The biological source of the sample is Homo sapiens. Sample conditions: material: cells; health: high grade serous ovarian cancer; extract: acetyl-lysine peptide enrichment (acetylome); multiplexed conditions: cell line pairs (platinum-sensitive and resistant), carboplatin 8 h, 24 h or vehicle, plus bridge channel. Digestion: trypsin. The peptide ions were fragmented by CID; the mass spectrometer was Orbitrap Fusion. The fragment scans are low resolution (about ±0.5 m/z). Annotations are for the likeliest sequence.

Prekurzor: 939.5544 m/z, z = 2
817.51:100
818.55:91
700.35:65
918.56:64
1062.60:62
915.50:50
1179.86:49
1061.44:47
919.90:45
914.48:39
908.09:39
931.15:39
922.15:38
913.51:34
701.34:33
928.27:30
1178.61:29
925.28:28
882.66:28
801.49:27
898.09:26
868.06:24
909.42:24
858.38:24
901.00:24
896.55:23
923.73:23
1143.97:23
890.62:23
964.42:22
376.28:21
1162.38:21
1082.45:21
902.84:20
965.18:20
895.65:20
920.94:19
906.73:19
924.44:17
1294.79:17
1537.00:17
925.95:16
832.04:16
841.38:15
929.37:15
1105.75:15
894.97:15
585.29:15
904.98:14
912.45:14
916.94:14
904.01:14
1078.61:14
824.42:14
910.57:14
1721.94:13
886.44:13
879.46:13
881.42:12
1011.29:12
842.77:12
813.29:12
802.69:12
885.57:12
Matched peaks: 376.28 -> y(1) +K(+229.16) | 817.51 -> y(5) | 964.42 -> y(6) +F | 1178.61 -> y(8) +TL | 585.29 -> b(3) +(+229.16)-LLE | 700.35 -> b(4) +D | 801.49 -> b(5) +T | 914.48 -> b(6) +L | 1061.44 -> b(7) +F | 896.55 -> b(6)-18 | 701.34 -> b(4) M+1
First choice: (+229.16)-LLEDTLFPSSK(+42.01)K(+229.16) (confident, 99%)
Mods: a TMT 6/10/11-plex tag on the N-terminus, acetylation on K11 and a TMT 6/10/11-plex tag on K12; Elemental formula: C81[13C]8H146N16[15N]2O25; Explained intensity: 25%; Neutral mass: 1877.094 Da